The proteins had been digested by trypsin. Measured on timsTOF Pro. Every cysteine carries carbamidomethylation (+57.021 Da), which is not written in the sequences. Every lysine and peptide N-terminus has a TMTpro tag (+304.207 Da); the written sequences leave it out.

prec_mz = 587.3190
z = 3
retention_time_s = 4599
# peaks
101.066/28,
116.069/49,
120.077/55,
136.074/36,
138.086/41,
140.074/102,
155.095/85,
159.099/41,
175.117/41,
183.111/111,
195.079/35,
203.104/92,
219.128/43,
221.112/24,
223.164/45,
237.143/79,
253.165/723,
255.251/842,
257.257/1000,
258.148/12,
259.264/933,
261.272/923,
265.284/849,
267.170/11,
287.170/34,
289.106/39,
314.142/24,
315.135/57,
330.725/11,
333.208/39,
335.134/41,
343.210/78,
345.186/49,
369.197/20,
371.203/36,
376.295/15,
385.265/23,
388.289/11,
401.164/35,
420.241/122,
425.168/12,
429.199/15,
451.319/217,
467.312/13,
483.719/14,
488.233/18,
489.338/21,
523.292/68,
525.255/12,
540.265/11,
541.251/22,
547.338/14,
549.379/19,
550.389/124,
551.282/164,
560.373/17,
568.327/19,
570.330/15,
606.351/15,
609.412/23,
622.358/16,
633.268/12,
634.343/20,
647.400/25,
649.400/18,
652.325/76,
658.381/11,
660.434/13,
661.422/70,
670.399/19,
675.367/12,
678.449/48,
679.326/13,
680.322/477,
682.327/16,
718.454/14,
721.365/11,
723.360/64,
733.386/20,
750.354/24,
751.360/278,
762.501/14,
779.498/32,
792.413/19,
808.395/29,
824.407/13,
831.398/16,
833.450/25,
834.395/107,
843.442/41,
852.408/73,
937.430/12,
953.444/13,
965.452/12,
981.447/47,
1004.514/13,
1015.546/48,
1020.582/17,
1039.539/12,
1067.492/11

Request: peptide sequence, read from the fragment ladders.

A neutral mass of 1758.935 Da follows from the precursor at m/z 587.3190 with charge 3+.

y ions: C-terminus first, starting mass water plus a proton (19.018):
y1 451.319: +432.301 = K(+304.21)
y2 550.389: +99.070 = V
y3 678.449: +128.060 = Q
y4 779.498: +101.049 = T
The whole peptide (MH+) lies 980.44 above the last y ion, matching a gap (residues unknown)

b series from the N-terminal end, starting value H+ (1.007):
b1 420.241: +419.234 = D with the terminal +304.21
b2 551.282: +131.041 = M
b3 680.322: +129.040 = E
b4 751.360: +71.038 = A
b5 852.408: +101.048 = T
b6 981.447: +129.039 = E

The peptide assignment is DMEATETQVK, for which the calculated mass is 1758.932 Da.

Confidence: 99%
Annotated peaks:
- 420.241: b1+
- 451.319: y1+
- 523.292: a2+
- 550.389: y2+
- 551.282: b2+
- 652.325: a3+
- 660.434: y3-H2O+
- 661.422: y3-NH3+
- 678.449: y3+
- 680.322: b3+
- 751.360: b4+
- 779.498: y4+
- 834.395: b5-H2O+
- 852.408: b5+
- 981.447: b6+